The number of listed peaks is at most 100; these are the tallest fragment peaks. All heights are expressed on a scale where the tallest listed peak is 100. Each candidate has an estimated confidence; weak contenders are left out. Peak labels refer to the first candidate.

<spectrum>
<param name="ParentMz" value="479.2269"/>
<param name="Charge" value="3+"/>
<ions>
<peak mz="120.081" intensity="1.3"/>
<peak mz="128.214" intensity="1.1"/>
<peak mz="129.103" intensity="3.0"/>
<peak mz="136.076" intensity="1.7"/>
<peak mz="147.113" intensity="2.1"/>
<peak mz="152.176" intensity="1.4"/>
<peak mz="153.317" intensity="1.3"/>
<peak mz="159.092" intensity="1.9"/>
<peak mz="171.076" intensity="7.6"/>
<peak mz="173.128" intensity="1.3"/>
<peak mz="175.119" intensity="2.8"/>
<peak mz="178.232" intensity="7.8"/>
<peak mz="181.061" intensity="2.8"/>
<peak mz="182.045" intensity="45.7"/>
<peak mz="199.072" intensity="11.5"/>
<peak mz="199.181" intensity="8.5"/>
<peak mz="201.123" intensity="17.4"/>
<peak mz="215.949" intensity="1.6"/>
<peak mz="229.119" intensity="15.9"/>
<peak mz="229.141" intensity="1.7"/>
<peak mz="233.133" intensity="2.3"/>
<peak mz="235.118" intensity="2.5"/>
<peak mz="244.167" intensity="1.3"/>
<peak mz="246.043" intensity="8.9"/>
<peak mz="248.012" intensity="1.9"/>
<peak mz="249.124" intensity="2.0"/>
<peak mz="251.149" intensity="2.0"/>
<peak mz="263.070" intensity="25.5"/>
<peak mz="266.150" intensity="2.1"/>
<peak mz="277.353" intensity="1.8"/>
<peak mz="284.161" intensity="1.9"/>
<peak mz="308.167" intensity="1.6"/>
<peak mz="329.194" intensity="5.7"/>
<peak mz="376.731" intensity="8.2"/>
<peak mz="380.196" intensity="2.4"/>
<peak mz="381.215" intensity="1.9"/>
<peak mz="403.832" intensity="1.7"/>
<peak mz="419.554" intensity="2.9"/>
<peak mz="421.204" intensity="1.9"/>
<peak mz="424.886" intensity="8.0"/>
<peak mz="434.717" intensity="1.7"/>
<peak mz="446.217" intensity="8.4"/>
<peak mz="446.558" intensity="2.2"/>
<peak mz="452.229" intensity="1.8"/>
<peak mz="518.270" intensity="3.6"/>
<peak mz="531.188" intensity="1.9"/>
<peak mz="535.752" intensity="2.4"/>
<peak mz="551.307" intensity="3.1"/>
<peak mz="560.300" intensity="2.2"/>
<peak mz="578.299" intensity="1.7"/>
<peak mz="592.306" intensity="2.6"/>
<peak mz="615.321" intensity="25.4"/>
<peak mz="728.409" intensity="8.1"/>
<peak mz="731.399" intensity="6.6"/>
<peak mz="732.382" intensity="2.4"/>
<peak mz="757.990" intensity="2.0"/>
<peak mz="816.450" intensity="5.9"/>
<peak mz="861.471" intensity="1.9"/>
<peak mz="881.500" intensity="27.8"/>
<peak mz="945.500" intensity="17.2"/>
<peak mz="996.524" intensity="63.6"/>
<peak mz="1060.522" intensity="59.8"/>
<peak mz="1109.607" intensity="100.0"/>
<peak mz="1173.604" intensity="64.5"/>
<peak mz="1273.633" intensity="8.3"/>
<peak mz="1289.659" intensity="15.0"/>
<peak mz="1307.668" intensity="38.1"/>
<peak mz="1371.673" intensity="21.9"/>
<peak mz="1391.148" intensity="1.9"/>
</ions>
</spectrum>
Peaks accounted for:
ion	m/z
y1 +R	175.119
y3 +PG	329.194
y7	816.450
y8 +E	945.500
y9 +D	1060.522
y10 +I	1173.604
b2 +DM[+15.9949]	263.070
y8-CH4SO	881.500
y9-CH4SO	996.524
y10-CH4SO	1109.607
y10-H2O++	578.299
b2-CH4SO	199.072
Match: DM[+15.9949]IDEALM[+15.9949]RPGR - confident, 99%
Mods: oxidation on M2 and oxidation on M8 | Chemical formula: C57H98N18O21S2 | Theoretical neutral mass: 1434.6595 Da | Precursor error: -0.5 ppm | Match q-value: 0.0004 | Measured neutral mass: 1434.659 Da | Residues whose order the peaks leave open: D1-M2, A6-R9, P10-G11

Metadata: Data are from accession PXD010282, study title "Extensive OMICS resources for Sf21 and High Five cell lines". The study covers Spodoptera frugiperda and Trichoplusia ni. The protein sample was treated with trypsin for digestion. Fragments with a clear isotope pattern were recalculated as singly charged ions.